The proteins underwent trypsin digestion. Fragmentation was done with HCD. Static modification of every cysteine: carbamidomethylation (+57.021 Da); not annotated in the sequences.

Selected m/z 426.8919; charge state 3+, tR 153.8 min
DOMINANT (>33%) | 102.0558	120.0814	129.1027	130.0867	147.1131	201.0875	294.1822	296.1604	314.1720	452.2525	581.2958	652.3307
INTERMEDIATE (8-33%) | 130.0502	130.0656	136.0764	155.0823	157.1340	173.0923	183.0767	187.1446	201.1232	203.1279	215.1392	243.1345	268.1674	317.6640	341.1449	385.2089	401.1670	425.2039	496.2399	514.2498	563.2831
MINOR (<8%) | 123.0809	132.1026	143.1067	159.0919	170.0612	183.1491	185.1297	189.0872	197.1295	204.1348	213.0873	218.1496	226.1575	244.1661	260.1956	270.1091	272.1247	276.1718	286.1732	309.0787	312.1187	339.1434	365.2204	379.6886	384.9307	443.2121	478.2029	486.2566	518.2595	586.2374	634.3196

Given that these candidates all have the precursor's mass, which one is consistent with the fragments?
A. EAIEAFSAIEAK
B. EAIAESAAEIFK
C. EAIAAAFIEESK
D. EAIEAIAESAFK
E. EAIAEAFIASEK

Candidate D: EAIEAIAESAFK.

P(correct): 0.99
Fragment annotation: a1 102.06 | immonium F 120.08 | y1-H2O 129.10 | y1-NH3 130.09 | y1 147.11 | AI-CO internal 157.13 | a2 173.09 | b2-H2O 183.08 | AI internal 185.13 | b2 201.09 | IE-CO internal 215.14 | IE internal 243.13 | y2-H2O 276.17 | a3 286.17 | y2 294.18 | b3-H2O 296.16 | b3 314.17 | y6-H2O²⁺ 317.66 | y3 365.22 | AIEA internal 385.21 | b4-H2O 425.20 | b4 443.21 | y4 452.25 | a5 486.26 | b5-H2O 496.24 | b5 514.25 | y5-H2O 563.28 | y5 581.30 | y6-H2O 634.32 | y6 652.33